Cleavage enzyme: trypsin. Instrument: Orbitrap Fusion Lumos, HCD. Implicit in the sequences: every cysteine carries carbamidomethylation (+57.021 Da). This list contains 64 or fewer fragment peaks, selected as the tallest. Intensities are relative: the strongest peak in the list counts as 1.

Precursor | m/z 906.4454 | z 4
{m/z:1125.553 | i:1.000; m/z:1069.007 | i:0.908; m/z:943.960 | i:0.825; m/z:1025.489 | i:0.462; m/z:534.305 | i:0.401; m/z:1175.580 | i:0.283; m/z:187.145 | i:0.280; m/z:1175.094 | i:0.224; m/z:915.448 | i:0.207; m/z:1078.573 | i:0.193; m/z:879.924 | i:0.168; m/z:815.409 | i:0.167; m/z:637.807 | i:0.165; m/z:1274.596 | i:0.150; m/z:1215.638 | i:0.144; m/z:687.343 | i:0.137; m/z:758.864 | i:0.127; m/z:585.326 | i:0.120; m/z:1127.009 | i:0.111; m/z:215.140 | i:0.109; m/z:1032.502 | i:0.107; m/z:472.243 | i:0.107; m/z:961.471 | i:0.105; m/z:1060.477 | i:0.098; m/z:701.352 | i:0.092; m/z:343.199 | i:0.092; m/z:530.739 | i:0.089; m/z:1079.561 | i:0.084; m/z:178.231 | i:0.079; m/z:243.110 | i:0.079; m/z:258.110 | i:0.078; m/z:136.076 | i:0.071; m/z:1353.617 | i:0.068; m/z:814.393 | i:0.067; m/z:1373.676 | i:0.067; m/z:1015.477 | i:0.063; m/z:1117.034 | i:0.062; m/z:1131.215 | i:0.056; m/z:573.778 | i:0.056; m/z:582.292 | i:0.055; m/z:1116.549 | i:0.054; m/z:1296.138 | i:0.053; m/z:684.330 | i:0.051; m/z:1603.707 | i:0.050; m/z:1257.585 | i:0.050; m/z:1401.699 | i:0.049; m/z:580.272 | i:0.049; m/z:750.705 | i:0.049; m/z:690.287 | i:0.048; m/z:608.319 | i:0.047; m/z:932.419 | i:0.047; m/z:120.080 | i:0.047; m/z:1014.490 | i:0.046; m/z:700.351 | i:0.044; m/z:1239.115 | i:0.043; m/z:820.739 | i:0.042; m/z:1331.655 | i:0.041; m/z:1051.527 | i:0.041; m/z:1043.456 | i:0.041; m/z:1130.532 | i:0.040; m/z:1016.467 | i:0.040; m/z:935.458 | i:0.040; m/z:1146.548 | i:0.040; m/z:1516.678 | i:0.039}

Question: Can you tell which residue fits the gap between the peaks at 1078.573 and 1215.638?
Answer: gap=137.065; residue=histidine (H); residue mass=137.059

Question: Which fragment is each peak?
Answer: immonium F at 120.08, immonium Y at 136.08, a2 at 187.15, b2 at 215.14, int(NQ) at 243.11, int(QE) at 258.11, b3 at 343.20, b4 at 472.24, y4 at 534.31, b5 at 585.33, y10 2+ at 608.32, b6 at 700.35, y12 2+ at 701.35, y20 3+ at 750.71, y13 2+ at 758.86, b7 at 814.39, y14 2+ at 815.41, y15 2+ at 879.92, y16 2+ at 915.45, y17 2+ at 943.96, b8 at 961.47, b9-H2O at 1014.49, b9-NH3 at 1015.48, y18 2+ at 1025.49, b9 at 1032.50, y19 2+ at 1069.01, y9 at 1078.57, y20-H2O 2+ at 1116.55, y20-NH3 2+ at 1117.03, y20 2+ at 1125.55, b10 at 1146.55, y21 2+ at 1175.09, y10 at 1215.64, y22 2+ at 1239.12, b11-NH3 at 1257.59, b11 at 1274.60, y23 2+ at 1296.14, y24 2+ at 1331.66, b12 at 1373.68, y12 at 1401.70

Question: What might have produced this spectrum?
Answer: {"TIQELDNFANQVLSYGAELDADHPGFKDPVYR": 0.99}

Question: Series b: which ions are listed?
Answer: b2, b3, b4, b5, b6, b7, b8, b9, b10, b11 and b12.

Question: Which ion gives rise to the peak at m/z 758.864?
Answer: m/z 758.864 is assigned as y13 2+, that is, the last 13 residues (DADHPGFKDPVYR), charge 2+.